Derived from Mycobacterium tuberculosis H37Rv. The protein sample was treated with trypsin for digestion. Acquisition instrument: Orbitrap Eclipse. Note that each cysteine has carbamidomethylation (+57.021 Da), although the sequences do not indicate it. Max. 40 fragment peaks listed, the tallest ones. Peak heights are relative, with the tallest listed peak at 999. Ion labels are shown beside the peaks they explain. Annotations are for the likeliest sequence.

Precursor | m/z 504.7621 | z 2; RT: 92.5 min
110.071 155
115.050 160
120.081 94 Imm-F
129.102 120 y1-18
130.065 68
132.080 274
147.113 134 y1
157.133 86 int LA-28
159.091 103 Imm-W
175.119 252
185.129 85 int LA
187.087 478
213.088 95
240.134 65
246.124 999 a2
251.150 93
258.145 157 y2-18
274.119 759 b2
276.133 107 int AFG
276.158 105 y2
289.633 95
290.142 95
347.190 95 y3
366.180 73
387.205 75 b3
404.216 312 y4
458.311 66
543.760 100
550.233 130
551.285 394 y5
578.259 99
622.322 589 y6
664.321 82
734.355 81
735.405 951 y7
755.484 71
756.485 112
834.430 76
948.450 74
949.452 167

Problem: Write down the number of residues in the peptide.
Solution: A total of 9 residues.

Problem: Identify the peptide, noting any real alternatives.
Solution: SWLAFGAEK
Confidence: 99%

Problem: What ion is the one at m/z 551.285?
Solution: The identity of the m/z 551.285 peak is y5: the last 5 residues (FGAEK), charge 1+.

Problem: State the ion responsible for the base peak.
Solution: That peak, m/z 246.124, is a2: the first 2 residues (SW), charge 1+, minus CO.

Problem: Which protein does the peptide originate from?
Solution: 5-methyltetrahydropteroyltriglutamate--homocysteine methyltransferase (metE, P9WK07), residues 348 to 356.